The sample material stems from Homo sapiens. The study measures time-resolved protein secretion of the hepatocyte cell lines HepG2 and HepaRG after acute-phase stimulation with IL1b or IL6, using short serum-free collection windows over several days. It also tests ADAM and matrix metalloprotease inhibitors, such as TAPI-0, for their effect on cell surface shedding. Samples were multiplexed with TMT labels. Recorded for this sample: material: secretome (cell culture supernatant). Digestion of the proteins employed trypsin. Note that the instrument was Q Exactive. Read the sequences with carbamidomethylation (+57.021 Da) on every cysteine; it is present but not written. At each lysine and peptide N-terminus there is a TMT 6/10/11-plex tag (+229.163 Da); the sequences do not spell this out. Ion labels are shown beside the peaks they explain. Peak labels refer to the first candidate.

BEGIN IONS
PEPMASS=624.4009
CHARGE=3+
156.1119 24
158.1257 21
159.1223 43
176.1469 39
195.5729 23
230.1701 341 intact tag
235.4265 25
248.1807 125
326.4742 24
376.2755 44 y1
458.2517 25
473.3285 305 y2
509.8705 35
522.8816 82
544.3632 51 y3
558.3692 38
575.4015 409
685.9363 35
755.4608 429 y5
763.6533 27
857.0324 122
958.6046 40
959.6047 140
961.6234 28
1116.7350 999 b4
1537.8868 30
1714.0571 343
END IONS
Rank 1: KGKDPNAPK [0.99]
Molecular formula: C73[13C]16H151N17[15N]4O21; Monoisotopic mass: 1870.1812 Da; Cleavages seen: 4 of 8; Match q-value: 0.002; Protein: FACT complex subunit SSRP1 (SSRP1, Q08945); Location: 540-548; Species: Homo sapiens; Measured neutral mass: 1870.181 Da